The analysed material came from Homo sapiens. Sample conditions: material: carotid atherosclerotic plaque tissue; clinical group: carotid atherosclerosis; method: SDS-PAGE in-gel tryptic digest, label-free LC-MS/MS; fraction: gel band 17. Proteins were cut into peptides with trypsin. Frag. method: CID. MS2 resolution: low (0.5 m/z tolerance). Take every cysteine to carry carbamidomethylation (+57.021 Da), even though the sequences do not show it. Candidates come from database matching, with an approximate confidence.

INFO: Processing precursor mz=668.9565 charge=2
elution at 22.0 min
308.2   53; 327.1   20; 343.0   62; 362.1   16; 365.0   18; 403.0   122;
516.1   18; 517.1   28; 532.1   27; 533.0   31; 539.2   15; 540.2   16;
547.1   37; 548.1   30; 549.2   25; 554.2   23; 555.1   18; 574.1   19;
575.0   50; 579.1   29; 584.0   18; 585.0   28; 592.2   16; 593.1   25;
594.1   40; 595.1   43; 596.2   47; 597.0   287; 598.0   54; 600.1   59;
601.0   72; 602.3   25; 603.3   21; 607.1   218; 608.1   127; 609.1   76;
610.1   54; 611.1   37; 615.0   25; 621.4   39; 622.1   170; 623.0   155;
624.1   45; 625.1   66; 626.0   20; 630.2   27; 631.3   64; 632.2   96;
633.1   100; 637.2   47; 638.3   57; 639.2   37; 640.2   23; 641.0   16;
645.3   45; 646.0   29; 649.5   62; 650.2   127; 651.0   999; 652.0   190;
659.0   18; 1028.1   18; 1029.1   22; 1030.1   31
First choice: no confident match
Measured neutral mass: 1335.898 Da